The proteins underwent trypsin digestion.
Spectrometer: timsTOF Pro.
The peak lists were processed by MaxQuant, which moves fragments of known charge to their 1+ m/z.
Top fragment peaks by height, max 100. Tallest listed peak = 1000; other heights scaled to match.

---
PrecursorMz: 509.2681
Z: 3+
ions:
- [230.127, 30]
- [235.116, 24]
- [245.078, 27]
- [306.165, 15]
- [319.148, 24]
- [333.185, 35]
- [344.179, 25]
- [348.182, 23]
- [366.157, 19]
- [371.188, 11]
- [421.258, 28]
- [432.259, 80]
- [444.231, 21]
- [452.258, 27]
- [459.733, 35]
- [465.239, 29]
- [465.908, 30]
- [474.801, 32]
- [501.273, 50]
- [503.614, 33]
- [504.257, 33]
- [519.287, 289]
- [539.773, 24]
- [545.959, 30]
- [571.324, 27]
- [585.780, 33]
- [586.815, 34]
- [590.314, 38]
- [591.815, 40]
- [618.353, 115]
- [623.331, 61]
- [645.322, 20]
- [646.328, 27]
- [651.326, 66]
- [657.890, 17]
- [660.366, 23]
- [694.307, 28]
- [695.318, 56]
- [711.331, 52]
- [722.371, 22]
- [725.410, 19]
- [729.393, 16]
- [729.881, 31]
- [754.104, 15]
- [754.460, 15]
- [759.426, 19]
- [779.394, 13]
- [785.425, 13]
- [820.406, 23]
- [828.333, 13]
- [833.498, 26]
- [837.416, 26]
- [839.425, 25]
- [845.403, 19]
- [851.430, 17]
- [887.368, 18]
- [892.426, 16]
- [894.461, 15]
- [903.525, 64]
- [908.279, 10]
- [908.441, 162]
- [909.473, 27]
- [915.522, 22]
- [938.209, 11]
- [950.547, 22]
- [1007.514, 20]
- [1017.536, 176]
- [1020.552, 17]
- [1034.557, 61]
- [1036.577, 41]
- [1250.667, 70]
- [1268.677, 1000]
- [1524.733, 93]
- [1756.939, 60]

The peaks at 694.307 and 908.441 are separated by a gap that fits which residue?
The separation is 214.134, consistent with lysine (K) with hydroxyisobutyrylation at residue mass 214.132.

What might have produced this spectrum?
AWPHMAK[+86.0368]VSVTGR, probability 0.90

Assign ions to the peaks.
230.127 → a2
235.116 → internal PH
333.185 → y3
366.157 → internal PHM
432.259 → y4
452.258 → y8²⁺
501.273 → y5-H2O
504.257 → b8²⁺
519.287 → y5
618.353 → y6
651.326 → internal PHMAK[+86.0368]
694.307 → b6
903.525 → y8
908.441 → b7
1007.514 → b8
1017.536 → y9-NH3
1034.557 → y9
1250.667 → y11-H2O
1268.677 → y11

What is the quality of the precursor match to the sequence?
By calculation the m/z is 509.2696, which means an error of -3.0 ppm.

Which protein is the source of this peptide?
Triokinase/FMN cyclase (Tkfc, Q8VC30), residues 335 to 347.

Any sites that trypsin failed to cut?
Missed sites: 0.

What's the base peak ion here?
mz=1268.677; ion=y11; description=the last 11 residues (PHMAKVSVTGR), charge 1+